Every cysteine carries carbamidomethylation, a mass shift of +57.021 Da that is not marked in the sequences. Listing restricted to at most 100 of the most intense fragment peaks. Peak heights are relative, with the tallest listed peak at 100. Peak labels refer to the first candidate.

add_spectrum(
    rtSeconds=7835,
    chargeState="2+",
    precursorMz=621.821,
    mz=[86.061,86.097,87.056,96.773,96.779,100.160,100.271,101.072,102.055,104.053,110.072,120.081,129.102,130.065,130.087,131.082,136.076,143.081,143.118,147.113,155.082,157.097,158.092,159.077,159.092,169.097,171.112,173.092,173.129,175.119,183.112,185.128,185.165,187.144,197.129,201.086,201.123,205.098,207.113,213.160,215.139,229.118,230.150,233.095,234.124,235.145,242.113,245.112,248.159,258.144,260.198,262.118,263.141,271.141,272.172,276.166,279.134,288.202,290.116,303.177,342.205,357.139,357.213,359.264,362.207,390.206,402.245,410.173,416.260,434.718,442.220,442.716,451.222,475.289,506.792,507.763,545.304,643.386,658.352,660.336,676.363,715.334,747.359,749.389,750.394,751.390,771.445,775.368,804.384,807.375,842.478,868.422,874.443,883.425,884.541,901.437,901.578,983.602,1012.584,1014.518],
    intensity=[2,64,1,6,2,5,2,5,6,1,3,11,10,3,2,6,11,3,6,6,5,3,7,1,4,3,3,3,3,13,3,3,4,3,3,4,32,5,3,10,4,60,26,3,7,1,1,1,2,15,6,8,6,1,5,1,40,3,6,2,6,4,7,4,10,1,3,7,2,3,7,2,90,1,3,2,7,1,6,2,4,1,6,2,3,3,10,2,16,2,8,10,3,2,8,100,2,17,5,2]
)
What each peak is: 175.119 is y1+, 303.177 is y2+, 416.260 is y3+, 545.304 is y4+, 660.336 is y5+, 747.359 is y6+, 804.384 is y7+, 901.437 is y8+, 451.222 is y8++, 1014.518 is y9+, 507.763 is y9++, 229.118 is b2+, 342.205 is b3+, 158.092 is y1-NH3+, 883.425 is y8-H2O+, 442.220 is y8-H2O++, 201.123 is a2+, 155.082 is int PG, 242.113 is int PGS, 357.139 is int PGSD, 86.097 is imm. L/I, 101.072 is imm. Q, 102.055 is imm. E
Assignment: DLIPGSDELQR (0.99)
Modifications: none; Formula: C52H87N15O20; Calculated mass: 1241.6252 Da; Share of listed intensity explained: 52%; Bond coverage: 9 of 10

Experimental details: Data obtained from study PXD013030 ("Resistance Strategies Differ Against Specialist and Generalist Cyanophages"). Recorded for this sample: organism: Synechococcus; treatment: cyanophage infection. Digestion: trypsin. Acquisition details: instrument Q Exactive, fragmentation HCD.